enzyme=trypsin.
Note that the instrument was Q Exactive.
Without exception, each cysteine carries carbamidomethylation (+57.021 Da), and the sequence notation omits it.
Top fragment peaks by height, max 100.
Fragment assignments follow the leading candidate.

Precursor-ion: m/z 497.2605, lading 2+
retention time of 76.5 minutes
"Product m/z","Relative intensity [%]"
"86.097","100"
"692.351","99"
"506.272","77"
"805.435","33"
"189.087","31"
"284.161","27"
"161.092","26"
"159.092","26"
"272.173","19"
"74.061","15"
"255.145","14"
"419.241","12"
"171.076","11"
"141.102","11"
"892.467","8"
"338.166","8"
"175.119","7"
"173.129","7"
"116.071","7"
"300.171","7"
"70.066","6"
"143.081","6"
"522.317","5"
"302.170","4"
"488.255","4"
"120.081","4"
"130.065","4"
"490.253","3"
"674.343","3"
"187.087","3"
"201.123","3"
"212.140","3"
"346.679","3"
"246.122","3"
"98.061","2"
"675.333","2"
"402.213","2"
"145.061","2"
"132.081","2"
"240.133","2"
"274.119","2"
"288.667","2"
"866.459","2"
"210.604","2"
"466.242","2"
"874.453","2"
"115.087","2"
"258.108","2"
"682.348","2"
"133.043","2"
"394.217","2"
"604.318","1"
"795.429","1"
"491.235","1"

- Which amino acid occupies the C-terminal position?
  R (arginine).

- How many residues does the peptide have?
  A total of 8 residues.

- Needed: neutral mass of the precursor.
  992.506 Da; that is (m/z − 1.00728) times 2.

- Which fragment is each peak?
    175.119 y1 +R
  272.173 y2 +P
  419.241 y3 +F
  506.272 y4 +S
  692.351 y5 +W
  346.679 y5^2
  805.435 y6 +L
  892.467 y7 +S
  189.087 b2 +TS
  302.170 b3 +L
  488.255 b4 +W
  255.145 y2-NH3
  402.213 y3-NH3
  674.343 y5-H2O
  338.166 y5-NH3^2
  394.217 y6-H2O^2
  874.453 y7-H2O
  171.076 b2-H2O
  284.161 b3-H2O
  74.061 a1
  161.092 a2
  173.129 int. SL-CO
  201.123 int. SL
  246.122 int. WS-CO
  274.119 int. WS
  300.171 int. LW
  70.066 imm. P
  86.097 imm. L/I
  120.081 imm. F
  159.092 imm. W

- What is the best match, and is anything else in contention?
    TSLWSFPR | 99%

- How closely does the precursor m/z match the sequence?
  Taking 497.2613 as the calculated m/z, the error equals -1.5 ppm.

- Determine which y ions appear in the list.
  y1, y2, y3, y4, y5, y6 and y7.

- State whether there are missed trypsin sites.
  The peptide contains none.

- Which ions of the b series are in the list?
  b2, b3 and b4.